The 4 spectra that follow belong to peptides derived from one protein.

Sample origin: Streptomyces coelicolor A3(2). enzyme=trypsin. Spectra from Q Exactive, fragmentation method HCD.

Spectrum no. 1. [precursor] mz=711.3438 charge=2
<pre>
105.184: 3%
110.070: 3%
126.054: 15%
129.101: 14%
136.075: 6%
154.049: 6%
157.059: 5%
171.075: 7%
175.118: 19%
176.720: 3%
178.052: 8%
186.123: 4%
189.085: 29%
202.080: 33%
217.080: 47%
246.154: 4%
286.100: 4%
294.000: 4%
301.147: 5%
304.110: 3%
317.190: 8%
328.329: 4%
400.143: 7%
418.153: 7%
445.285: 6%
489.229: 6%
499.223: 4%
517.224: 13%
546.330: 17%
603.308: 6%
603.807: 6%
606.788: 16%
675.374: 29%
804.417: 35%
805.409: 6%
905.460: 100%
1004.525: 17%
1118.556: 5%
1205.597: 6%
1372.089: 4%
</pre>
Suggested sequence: SESNVTEETKAAR 99%
What each peak is:
<pre>
105.184: 3% [unknown]
110.070: 3% [unknown]
126.054: 15% [unknown]
129.101: 14% [unknown]
136.075: 6% [unknown]
154.049: 6% [unknown]
157.059: 5% [unknown]
171.075: 7% [unknown]
175.118: 19% [y1]
176.720: 3% [unknown]
178.052: 8% [unknown]
186.123: 4% [unknown]
189.085: 29% [a2]
202.080: 33% [internal SN]
217.080: 47% [b2]
246.154: 4% [y2]
286.100: 4% [b3-H2O]
294.000: 4% [unknown]
301.147: 5% [internal SNV]
304.110: 3% [b3]
317.190: 8% [y3]
328.329: 4% [unknown]
400.143: 7% [b4-H2O]
418.153: 7% [b4]
445.285: 6% [y4]
489.229: 6% [a5]
499.223: 4% [unknown]
517.224: 13% [b5]
546.330: 17% [y5]
603.308: 6% [y11²⁺]
603.807: 6% [y11²⁺ iso1]
606.788: 16% [unknown]
675.374: 29% [y6]
804.417: 35% [y7]
805.409: 6% [unknown]
905.460: 100% [y8]
1004.525: 17% [y9]
1118.556: 5% [y10]
1205.597: 6% [y11]
1372.089: 4% [unknown]
</pre>

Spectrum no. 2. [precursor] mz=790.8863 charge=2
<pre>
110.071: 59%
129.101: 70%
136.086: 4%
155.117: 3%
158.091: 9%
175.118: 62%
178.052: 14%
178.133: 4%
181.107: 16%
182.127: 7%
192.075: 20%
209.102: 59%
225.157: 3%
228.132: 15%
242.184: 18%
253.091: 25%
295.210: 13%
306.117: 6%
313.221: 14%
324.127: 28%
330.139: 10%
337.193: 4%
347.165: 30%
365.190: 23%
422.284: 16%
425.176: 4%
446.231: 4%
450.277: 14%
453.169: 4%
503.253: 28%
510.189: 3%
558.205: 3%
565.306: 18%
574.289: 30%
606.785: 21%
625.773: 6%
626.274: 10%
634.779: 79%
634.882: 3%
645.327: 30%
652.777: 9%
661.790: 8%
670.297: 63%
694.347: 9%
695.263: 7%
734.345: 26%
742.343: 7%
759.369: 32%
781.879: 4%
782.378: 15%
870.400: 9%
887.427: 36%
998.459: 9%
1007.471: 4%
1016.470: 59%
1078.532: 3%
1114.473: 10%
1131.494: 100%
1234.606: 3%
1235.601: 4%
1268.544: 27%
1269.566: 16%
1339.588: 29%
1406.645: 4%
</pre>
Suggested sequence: LKAHDEQNAAGVGDR 99%
What each peak is:
<pre>
110.071: 59% [immonium H]
129.101: 70% [unknown]
136.086: 4% [unknown]
155.117: 3% [unknown]
158.091: 9% [y1-NH3]
175.118: 62% [y1]
178.052: 14% [unknown]
178.133: 4% [unknown]
181.107: 16% [internal AH-CO]
182.127: 7% [unknown]
192.075: 20% [unknown]
209.102: 59% [internal AH]
225.157: 3% [b2-NH3]
228.132: 15% [internal AGV]
242.184: 18% [b2]
253.091: 25% [internal HD]
295.210: 13% [b3-H2O]
306.117: 6% [unknown]
313.221: 14% [b3]
324.127: 28% [internal AHD]
330.139: 10% [y3-NH3]
337.193: 4% [internal KAH]
347.165: 30% [y3]
365.190: 23% [unknown]
422.284: 16% [a4]
425.176: 4% [unknown]
446.231: 4% [y4]
450.277: 14% [b4]
453.169: 4% [internal AHDE]
503.253: 28% [y5]
510.189: 3% [internal HDEQ]
558.205: 3% [unknown]
565.306: 18% [b5]
574.289: 30% [y6]
606.785: 21% [unknown]
625.773: 6% [y12-H2O²⁺]
626.274: 10% [y12-H2O²⁺ iso1]
634.779: 79% [y12²⁺]
634.882: 3% [unknown]
645.327: 30% [y7]
652.777: 9% [unknown]
661.790: 8% [y13-NH3²⁺]
670.297: 63% [y13²⁺]
694.347: 9% [b6]
695.263: 7% [unknown]
734.345: 26% [y14²⁺]
742.343: 7% [y8-NH3]
759.369: 32% [y8]
781.879: 4% [prec-H2O²⁺]
782.378: 15% [prec-NH3²⁺]
870.400: 9% [y9-NH3]
887.427: 36% [y9]
998.459: 9% [y10-H2O]
1007.471: 4% [unknown]
1016.470: 59% [y10]
1078.532: 3% [unknown]
1114.473: 10% [y11-NH3]
1131.494: 100% [y11]
1234.606: 3% [b12]
1235.601: 4% [b12 iso1]
1268.544: 27% [y12]
1269.566: 16% [unknown]
1339.588: 29% [y13]
1406.645: 4% [b14]
</pre>

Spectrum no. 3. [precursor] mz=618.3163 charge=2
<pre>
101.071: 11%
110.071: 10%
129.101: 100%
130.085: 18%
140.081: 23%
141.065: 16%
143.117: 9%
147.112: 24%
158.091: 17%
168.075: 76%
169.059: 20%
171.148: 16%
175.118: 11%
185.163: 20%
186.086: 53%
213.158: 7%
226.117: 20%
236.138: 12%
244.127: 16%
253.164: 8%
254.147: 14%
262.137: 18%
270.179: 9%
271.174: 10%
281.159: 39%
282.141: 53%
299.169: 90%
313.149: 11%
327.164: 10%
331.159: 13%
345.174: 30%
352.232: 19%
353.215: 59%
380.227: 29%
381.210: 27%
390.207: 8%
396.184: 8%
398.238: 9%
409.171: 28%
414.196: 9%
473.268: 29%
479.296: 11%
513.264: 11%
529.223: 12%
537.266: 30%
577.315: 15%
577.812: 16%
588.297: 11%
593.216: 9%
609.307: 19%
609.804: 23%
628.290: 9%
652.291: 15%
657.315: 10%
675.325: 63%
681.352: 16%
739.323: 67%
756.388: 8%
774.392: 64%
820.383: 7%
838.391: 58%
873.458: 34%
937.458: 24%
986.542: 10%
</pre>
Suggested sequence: QGLVVSDKM[Oxidation]DK 99%
What each peak is:
<pre>
101.071: 11% [a1]
110.071: 10% [unknown]
129.101: 100% [y1-H2O]
130.085: 18% [y1-NH3]
140.081: 23% [unknown]
141.065: 16% [unknown]
143.117: 9% [unknown]
147.112: 24% [y1]
158.091: 17% [a2]
168.075: 76% [b2-H2O]
169.059: 20% [b2-NH3]
171.148: 16% [unknown]
175.118: 11% [unknown]
185.163: 20% [internal LV-CO]
186.086: 53% [b2]
213.158: 7% [internal LV]
226.117: 20% [unknown]
236.138: 12% [unknown]
244.127: 16% [y2-H2O]
253.164: 8% [unknown]
254.147: 14% [unknown]
262.137: 18% [y2]
270.179: 9% [internal GLV]
271.174: 10% [a3]
281.159: 39% [b3-H2O]
282.141: 53% [b3-NH3]
299.169: 90% [b3]
313.149: 11% [internal SDK-H2O]
327.164: 10% [unknown]
331.159: 13% [internal SDK]
345.174: 30% [y3-CH4SO]
352.232: 19% [unknown]
353.215: 59% [unknown]
380.227: 29% [b4-H2O]
381.210: 27% [b4-NH3]
390.207: 8% [unknown]
396.184: 8% [unknown]
398.238: 9% [b4]
409.171: 28% [y3]
414.196: 9% [unknown]
473.268: 29% [y4-CH4SO]
479.296: 11% [b5-H2O]
513.264: 11% [unknown]
529.223: 12% [unknown]
537.266: 30% [y4]
577.315: 15% [unknown]
577.812: 16% [unknown]
588.297: 11% [y5-CH4SO]
593.216: 9% [unknown]
609.307: 19% [prec-H2O²⁺]
609.804: 23% [prec-NH3²⁺]
628.290: 9% [unknown]
652.291: 15% [y5]
657.315: 10% [unknown]
675.325: 63% [y6-CH4SO]
681.352: 16% [b7-H2O]
739.323: 67% [y6]
756.388: 8% [unknown]
774.392: 64% [y7-CH4SO]
820.383: 7% [y7-H2O]
838.391: 58% [y7]
873.458: 34% [y8-CH4SO]
937.458: 24% [y8]
986.542: 10% [y9-CH4SO]
</pre>

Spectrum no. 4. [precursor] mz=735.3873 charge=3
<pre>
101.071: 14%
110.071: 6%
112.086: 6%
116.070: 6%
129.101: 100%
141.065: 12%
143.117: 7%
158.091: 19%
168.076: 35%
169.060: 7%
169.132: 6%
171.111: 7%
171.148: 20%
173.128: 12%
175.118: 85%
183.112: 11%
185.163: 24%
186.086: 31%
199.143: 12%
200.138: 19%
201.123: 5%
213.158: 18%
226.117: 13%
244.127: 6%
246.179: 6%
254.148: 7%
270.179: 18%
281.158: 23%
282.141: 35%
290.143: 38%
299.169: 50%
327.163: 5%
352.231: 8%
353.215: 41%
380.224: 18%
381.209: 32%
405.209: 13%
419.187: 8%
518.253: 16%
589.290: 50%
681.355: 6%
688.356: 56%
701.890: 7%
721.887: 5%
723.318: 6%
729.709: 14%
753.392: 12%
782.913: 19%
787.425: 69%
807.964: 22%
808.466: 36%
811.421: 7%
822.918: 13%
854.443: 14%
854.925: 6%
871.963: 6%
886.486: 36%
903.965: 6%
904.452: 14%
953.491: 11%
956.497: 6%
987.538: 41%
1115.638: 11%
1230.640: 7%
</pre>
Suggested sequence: QGLVVSDKM[Oxidation]DKTVVVAVEDR 99%
What each peak is:
<pre>
101.071: 14% [a1]
110.071: 6% [unknown]
112.086: 6% [immonium R-NH3]
116.070: 6% [unknown]
129.101: 100% [unknown]
141.065: 12% [unknown]
143.117: 7% [internal GL-CO]
158.091: 19% [a2]
168.076: 35% [b2-H2O]
169.060: 7% [b2-NH3]
169.132: 6% [unknown]
171.111: 7% [internal GL]
171.148: 20% [internal VV-CO]
173.128: 12% [internal TV-CO]
175.118: 85% [y1]
183.112: 11% [internal TV-H2O]
185.163: 24% [internal LV-CO]
186.086: 31% [b2]
199.143: 12% [internal VV]
200.138: 19% [unknown]
201.123: 5% [internal TV]
213.158: 18% [internal LV]
226.117: 13% [unknown]
244.127: 6% [internal DK]
246.179: 6% [unknown]
254.148: 7% [unknown]
270.179: 18% [internal GLV]
281.158: 23% [b3-H2O]
282.141: 35% [b3-NH3]
290.143: 38% [y2]
299.169: 50% [b3]
327.163: 5% [unknown]
352.231: 8% [unknown]
353.215: 41% [unknown]
380.224: 18% [b4-H2O]
381.209: 32% [b4-NH3]
405.209: 13% [unknown]
419.187: 8% [y3]
518.253: 16% [y4]
589.290: 50% [y5]
681.355: 6% [b7-H2O]
688.356: 56% [y6]
701.890: 7% [unknown]
721.887: 5% [unknown]
723.318: 6% [unknown]
729.709: 14% [prec-NH3³⁺]
753.392: 12% [y13²⁺]
782.913: 19% [unknown]
787.425: 69% [y7]
807.964: 22% [unknown]
808.466: 36% [unknown]
811.421: 7% [unknown]
822.918: 13% [unknown]
854.443: 14% [unknown]
854.925: 6% [unknown]
871.963: 6% [y16-CH4SO²⁺]
886.486: 36% [y8]
903.965: 6% [y16²⁺]
904.452: 14% [unknown]
953.491: 11% [y17²⁺]
956.497: 6% [unknown]
987.538: 41% [y9]
1115.638: 11% [y10]
1230.640: 7% [unknown]
</pre>

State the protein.
Small ribosomal subunit protein uS17 (rpsQ, Q9L0D1).

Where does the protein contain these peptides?
SESNVTEETKAAR (2-14), QGLVVSDKMDK (21-31), QGLVVSDKMDKTVVVAVEDR (21-40), LKAHDEQNAAGVGDR (56-70).

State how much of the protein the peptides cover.
A total of 48 of 95 residues (51%).